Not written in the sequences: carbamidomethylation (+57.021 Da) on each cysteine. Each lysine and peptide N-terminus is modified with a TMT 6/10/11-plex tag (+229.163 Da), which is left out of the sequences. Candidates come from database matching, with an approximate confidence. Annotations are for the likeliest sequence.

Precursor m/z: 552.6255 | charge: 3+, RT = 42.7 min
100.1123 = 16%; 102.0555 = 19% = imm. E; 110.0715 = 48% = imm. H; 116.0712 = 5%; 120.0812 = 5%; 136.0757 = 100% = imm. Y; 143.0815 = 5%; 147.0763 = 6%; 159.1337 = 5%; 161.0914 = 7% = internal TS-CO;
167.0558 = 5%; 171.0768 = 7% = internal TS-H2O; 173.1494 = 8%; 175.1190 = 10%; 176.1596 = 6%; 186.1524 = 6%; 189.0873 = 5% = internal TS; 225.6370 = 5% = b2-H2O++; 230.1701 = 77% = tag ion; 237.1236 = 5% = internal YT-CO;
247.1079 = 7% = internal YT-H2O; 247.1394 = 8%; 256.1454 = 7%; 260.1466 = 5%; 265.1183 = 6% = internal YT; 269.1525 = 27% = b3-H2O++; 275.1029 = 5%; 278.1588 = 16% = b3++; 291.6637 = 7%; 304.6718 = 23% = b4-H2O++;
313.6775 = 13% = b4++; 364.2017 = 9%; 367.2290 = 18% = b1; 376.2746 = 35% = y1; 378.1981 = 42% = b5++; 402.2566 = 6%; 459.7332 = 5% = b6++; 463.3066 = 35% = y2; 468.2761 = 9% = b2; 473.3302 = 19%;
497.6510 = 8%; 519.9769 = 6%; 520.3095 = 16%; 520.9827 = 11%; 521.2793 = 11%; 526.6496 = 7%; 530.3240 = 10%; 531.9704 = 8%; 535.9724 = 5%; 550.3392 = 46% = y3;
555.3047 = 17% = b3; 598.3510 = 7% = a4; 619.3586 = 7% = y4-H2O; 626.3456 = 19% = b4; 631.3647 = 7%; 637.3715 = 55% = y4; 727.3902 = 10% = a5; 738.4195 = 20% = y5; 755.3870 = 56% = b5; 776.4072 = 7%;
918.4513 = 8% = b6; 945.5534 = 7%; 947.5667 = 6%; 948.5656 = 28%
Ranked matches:
1. HTSAEYTSSSK | 99%
Formula: C65[13C]8H116N16[15N]2O25
Explained intensity: 73%
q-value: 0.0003
Protein: Complement component C7 (C7, A0A8I3MQ72)
Species: Canis lupus

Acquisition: Organism(s): Canis lupus familiaris. Conditions of this sample: material: cerebrospinal fluid. Proteins were cut into peptides with trypsin. The peptides were measured on Q Exactive Plus.